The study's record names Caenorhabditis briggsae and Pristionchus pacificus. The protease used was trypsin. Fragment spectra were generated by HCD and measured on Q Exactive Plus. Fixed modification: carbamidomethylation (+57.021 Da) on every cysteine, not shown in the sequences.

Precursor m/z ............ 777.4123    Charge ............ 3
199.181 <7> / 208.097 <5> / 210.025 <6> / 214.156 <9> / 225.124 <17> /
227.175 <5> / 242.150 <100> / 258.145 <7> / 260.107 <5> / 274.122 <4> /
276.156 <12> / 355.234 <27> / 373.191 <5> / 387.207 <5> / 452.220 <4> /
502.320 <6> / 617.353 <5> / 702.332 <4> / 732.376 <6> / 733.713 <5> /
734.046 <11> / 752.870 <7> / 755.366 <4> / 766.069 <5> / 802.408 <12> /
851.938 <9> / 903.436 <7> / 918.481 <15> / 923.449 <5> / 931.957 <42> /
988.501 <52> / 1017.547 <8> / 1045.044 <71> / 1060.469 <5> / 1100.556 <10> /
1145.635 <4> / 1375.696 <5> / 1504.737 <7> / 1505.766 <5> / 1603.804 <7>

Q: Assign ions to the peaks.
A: 276.16 (y2+ +EK), 502.32 (y4+ +LI), 617.35 (y5+ +D), 732.38 (y6+ +D), 918.48 (y8+ +SV), 1017.55 (y9+ +V), 1145.64 (y10+ +K), 1375.70 (y12+ +DD), 1504.74 (y13+ +E), 752.87 (y13++), 1603.80 (y14+ +V), 802.41 (y14++), 851.94 (y15++ +V), 931.96 (y16++ +C), 988.50 (y17++ +I), 1045.04 (y18++ +I), 242.15 (b2+ +LQ), 355.23 (b3+ +I), 258.15 (y2-H2O+), 923.45 (y16-NH3++), 1100.56 (y19-NH3++), 225.12 (b2-NH3+), 214.16 (a2+), 199.18 (int(II-CO)), 227.18 (int(II)), 260.11 (int(CV)), 274.12 (int(IC)), 373.19 (int(ICV)), 387.21 (int(IIC))

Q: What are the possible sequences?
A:
  LQIICVVEDDKVSVDDLIEK | very strong, 99%

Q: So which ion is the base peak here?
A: m/z 242.150 is identified as b2+, representing the first 2 residues (LQ), charge 1+.

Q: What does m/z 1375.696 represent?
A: Peak at m/z 1375.696, assigned y12+: the last 12 residues (DDKVSVDDLIEK), charge 1+.

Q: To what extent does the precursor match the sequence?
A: The error is +2.7 ppm relative to the theoretical m/z of 777.4102.